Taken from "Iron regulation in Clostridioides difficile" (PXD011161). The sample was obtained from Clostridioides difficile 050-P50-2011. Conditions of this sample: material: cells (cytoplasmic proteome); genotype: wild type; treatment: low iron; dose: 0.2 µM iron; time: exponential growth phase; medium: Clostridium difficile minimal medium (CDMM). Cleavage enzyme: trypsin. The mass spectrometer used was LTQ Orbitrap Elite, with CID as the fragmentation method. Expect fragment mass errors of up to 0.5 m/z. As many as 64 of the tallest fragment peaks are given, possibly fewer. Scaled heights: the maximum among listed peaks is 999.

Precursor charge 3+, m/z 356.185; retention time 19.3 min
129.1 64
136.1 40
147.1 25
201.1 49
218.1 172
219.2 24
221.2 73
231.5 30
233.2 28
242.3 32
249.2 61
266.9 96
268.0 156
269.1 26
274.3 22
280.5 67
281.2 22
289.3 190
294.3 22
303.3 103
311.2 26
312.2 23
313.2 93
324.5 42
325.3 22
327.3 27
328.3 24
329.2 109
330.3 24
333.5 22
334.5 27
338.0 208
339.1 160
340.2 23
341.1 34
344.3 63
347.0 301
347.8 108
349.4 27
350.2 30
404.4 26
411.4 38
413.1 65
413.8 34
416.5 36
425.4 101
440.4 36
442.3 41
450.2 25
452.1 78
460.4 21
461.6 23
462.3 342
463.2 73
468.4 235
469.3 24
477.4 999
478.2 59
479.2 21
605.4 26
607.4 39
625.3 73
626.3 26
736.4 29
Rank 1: IKAEYDEAK - high
Calculated monoisotopic mass: 1065.5342 Da
Share of listed intensity explained: 55%
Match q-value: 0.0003
Order not fixed by the main ion series: A3-E4
Annotation:
129.1 64 y1-H2O
136.1 40 Y immonium
147.1 25 y1
201.1 49 n/a
218.1 172 y2
219.2 24 n/a
221.2 73 n/a
231.5 30 n/a
233.2 28 n/a
242.3 32 b2
249.2 61 n/a
266.9 96 n/a
268.0 156 n/a
269.1 26 n/a
274.3 22 n/a
280.5 67 n/a
281.2 22 n/a
289.3 190 n/a
294.3 22 n/a
303.3 103 b5++
311.2 26 n/a
312.2 23 n/a
313.2 93 b3 or y5++
324.5 42 n/a
325.3 22 n/a
327.3 27 n/a
328.3 24 n/a
329.2 109 y3-H2O
330.3 24 n/a
333.5 22 n/a
334.5 27 n/a
338.0 208 n/a
339.1 160 n/a
340.2 23 n/a
341.1 34 n/a
344.3 63 n/a
347.0 301 y3
347.8 108 n/a
349.4 27 n/a
350.2 30 n/a
404.4 26 n/a
411.4 38 n/a
413.1 65 n/a
413.8 34 n/a
416.5 36 n/a
425.4 101 b7++
440.4 36 n/a
442.3 41 b4
450.2 25 n/a
452.1 78 n/a
460.4 21 n/a
461.6 23 n/a
462.3 342 y4
463.2 73 y4 iso1
468.4 235 y8-H2O++
469.3 24 n/a
477.4 999 y8++
478.2 59 n/a
479.2 21 n/a
605.4 26 b5
607.4 39 n/a
625.3 73 y5
626.3 26 y5 iso1
736.4 29 n/a